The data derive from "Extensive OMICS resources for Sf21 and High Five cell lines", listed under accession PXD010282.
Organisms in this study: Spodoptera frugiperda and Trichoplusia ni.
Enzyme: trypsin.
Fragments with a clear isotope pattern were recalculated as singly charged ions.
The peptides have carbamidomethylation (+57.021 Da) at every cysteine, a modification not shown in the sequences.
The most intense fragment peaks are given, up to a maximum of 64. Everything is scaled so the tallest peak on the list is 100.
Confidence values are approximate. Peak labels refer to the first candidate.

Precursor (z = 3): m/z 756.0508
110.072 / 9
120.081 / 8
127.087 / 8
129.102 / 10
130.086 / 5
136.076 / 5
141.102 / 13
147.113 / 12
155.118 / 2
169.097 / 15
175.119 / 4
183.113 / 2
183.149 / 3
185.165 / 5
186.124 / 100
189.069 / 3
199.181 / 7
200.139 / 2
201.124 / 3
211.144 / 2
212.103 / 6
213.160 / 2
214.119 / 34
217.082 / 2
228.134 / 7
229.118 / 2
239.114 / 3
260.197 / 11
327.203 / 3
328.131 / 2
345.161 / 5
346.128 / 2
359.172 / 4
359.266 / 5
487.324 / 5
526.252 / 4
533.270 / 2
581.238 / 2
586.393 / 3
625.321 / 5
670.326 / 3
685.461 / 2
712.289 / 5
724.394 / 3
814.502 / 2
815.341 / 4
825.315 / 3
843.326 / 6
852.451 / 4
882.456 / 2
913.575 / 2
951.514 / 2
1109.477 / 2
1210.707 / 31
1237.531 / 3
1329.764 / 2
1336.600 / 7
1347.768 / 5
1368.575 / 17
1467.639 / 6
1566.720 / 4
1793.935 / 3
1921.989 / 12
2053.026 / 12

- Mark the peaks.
  y1 +K 147.113, y2 +L 260.197, y3 +V 359.266, y4 +Q 487.324, y5 +V 586.393, y6 +V 685.461, y7 +E 814.502, y8 +V 913.575, y11 +PAE 1210.707, y12 +H 1347.768, y16 1793.935, y18 +GA 1921.989, y19 +M 2053.026, b2 +NV 214.119, b3 +M 345.161, y1-H2O 129.102, y1-NH3 130.086, y12-H2O 1329.764, b3-NH3 328.131, a2 186.124, internal PA-CO 141.102, internal PA 169.097, internal VL-CO 185.165, internal MG 189.069, internal VQ-CO 200.139, internal EV-CO 201.124, internal VL 213.160, internal SE 217.082, internal VQ 228.134, internal EV 229.118, internal TH 239.114, internal VVQ 327.203, internal PAEVE 526.252, internal PAEVEV 625.321, H immonium 110.072

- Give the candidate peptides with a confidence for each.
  {"NVMGASEETHPAEVEVVQVLK": "99%"}

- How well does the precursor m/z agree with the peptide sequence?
  Expected m/z 756.0510; deviation -0.2 ppm.

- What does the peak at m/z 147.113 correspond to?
  Peak at m/z 147.113, assigned y1: the last residue (K), charge 1+.

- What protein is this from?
  Midasin (LOC118265815, A0A9R0DP61, Spodoptera frugiperda), residues 3340 to 3360; number of other genes with the same peptide: 1.